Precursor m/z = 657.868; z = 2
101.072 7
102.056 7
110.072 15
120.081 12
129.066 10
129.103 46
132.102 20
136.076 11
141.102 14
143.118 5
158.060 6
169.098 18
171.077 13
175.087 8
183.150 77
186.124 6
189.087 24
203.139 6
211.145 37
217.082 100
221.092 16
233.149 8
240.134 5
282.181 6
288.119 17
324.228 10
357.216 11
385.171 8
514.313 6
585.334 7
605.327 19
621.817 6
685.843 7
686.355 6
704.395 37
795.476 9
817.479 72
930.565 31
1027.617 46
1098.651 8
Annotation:
132.102	y1
233.149	y2
605.327	y5
704.395	y6
817.479	y7
930.565	y8
1027.617	y9
514.313	y9^2
1098.651	y10
217.082	b2
288.119	b3
385.171	b4
189.087	a2
141.102	internal AP-CO
169.098	internal AP
183.150	internal PI-CO
211.145	internal PI
282.181	internal API
324.228	internal PIL
Putative peptide: TDAPILVRTDTL [99%]
Modifications: none | Elemental formula: C57H99N15O20 | Explained intensity: 72% | Bonds covered: 8 of 11 | Neutral mass: 1313.721 Da | Residues the ladder does not order: T1-D2, R8-D10

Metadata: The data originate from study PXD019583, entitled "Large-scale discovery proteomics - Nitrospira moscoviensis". The sample analysed here came from Nitrospira moscoviensis. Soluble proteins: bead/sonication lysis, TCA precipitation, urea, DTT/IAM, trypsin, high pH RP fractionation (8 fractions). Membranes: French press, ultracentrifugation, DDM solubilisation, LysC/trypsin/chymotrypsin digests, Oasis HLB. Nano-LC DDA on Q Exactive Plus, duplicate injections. Sample details: strain: M-1; genome: NZ_CP011801.1; material: cells; medium: NOB mineral salts medium with nitrite; setting: membrane bioreactor, steady state; extract: membrane protein fraction (DDM solubilised). The protein sample was treated with chymotrypsin for digestion.